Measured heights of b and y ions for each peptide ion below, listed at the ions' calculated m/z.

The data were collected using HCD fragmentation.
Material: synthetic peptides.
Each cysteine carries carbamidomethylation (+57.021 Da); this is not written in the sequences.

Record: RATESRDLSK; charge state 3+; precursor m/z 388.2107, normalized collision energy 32
147.1128 / 25 y1
234.1448 / 9 y2
351.1881 / 8 b6^2
353.1981 / 9 y6^2
408.7016 / 100 b7^2
458.2358 / 24 b4
465.2436 / 31 b8^2
508.7596 / 31 b9^2

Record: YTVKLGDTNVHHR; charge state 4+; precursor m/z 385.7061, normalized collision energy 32
175.1190 / 81 y1
225.1220 / 19 y3^2
265.1183 / 8 b2
274.6562 / 7 y4^2
312.1779 / 75 y2
382.2015 / 30 y6^2
392.8793 / 39 y10^3
425.9021 / 9 y11^3
439.7150 / 17 y7^2
449.2368 / 79 y3
459.5846 / 12 y12^3
468.2257 / 96 y8^2
524.7678 / 100 y9^2
548.3052 / 18 y4
588.8152 / 85 y10^2
662.3481 / 19 y5
763.3958 / 16 y6
935.4442 / 29 y8
1048.5283 / 17 y9

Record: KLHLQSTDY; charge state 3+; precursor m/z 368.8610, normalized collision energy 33
182.0812 / 100 y1
242.1863 / 8 b2
246.6683 / 17 b4^2
297.1081 / 3 y2
310.6976 / 13 b5^2
354.2136 / 9 b6^2
379.2452 / 28 b3
404.7374 / 3 b7^2
492.3293 / 17 b4
620.3879 / 13 b5
707.4199 / 5 b6

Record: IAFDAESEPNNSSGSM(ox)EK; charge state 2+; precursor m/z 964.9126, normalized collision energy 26
147.1128 / 1 y1
185.1284 / 8 b2
276.1554 / 2 y2
332.1969 / 3 b3
423.1908 / 3 y3
447.2238 / 9 b4
510.2228 / 2 y4
518.2609 / 5 b5
533.7271 / 2 y10^2
567.2443 / 6 y5
647.3035 / 8 b6
654.2763 / 6 y6
734.3356 / 4 b7
741.3083 / 7 y7
741.8043 / 2 y14^2
799.3177 / 1 y15^2
855.3513 / 5 y8
863.3781 / 12 b8
872.8520 / 5 y16^2
908.3705 / 1 y17^2
969.3942 / 2 y9
1066.4470 / 100 y10
1188.5167 / 1 b11
1195.4895 / 13 y11
1275.5488 / 1 b12
1282.5216 / 30 y12
1362.5808 / 1 b13
1411.5642 / 12 y13
1482.6013 / 7 y14
1597.6283 / 5 y15
1744.6967 / 2 y16

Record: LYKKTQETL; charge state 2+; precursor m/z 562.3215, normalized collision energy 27
132.1019 / 10 y1
233.1496 / 33 y2
277.1547 / 34 b2
424.2478 / 31 y7^2
496.7742 / 54 b8^2
505.7795 / 80 y8^2
591.2985 / 13 y5
719.3934 / 36 y6
847.4883 / 100 y7
891.4935 / 28 b7
992.5411 / 13 b8
1010.5517 / 32 y8

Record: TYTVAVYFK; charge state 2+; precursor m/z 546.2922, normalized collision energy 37
147.1128 / 50 y1
265.1183 / 70 b2
294.1812 / 100 y2
363.7129 / 1 y6^2
366.1660 / 12 b3
457.2445 / 88 y3
556.3130 / 25 y4
627.3501 / 49 y5
635.3399 / 1 b6
726.4185 / 21 y6
798.4033 / 1 b7
827.4662 / 43 y7
990.5295 / 2 y8

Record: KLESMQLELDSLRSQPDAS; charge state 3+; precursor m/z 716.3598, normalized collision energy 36
106.0499 / 76 y1
177.0870 / 65 y2
242.1863 / 32 b2
359.1836 / 16 b6^2
371.2289 / 29 b3
389.1667 / 100 y4
589.3014 / 57 b5
717.3600 / 70 b6
760.3584 / 25 y7
772.4111 / 42 b13^2
815.9271 / 36 b14^2
830.4440 / 57 b7
873.4424 / 43 y8
879.9564 / 84 b15^2
959.4866 / 66 b8
960.4745 / 65 y9
985.9962 / 38 b17^2
1075.5015 / 26 y10
1188.5854 / 29 y11